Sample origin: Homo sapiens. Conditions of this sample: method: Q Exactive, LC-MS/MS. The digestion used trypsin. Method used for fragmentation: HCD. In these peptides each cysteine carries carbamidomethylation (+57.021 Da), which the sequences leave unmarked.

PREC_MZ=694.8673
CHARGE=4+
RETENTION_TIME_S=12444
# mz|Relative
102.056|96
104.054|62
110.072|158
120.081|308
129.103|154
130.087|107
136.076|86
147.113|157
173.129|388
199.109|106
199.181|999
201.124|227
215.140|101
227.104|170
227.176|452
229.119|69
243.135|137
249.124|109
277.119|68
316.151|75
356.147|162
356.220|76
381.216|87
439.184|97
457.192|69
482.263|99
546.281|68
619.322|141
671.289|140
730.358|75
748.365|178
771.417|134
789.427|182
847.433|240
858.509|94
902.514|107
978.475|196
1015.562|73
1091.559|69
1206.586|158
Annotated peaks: 147.113 (y1+ +K), 381.216 (y3+ +SF), 482.263 (y4+ +T), 619.322 (y5+ +H), 748.365 (y6+ +E), 847.433 (y7+ +V), 978.475 (y8+ +M), 1091.559 (y9+ +L), 546.281 (y9++), 1206.586 (y10+ +D), 227.176 (b2+ +IL), 356.220 (b3+ +E), 902.514 (b8+), 129.103 (y1-H2O+), 130.087 (y1-NH3+), 730.358 (y6-H2O+), 199.181 (a2+), 173.129 (internal-SL-CO), 199.109 (internal-PE-CO), 201.124 (internal-SL), 215.140 (internal-LE-CO), 227.104 (internal-PE), 229.119 (internal-DL), 243.135 (internal-LE), 249.124 (internal-EF-CO), 277.119 (internal-EF), 316.151 (internal-TVD), 356.147 (internal-PEE), 457.192 (internal-PEET), 671.289 (internal-PEETVD), 102.056 (imm. E), 104.054 (imm. M), 110.072 (imm. H), 120.081 (imm. F)
Shortlist:
- ILEFVGRSLPEETVDLMVEHTSFK, high, 99%
PTMs: none
Chemical formula: C125H198N30O39S
Monoisotopic mass: 2775.4153 Da
Intensity explained: 90%
From protein: Sulfotransferase 1A2 (SULT1A2, P50226)
Location: 207-230
Species: Homo sapiens
Precursor neutral mass: 2775.440 Da
Order not fixed by the main ion series: F4-S8, L9-V14, S22-F23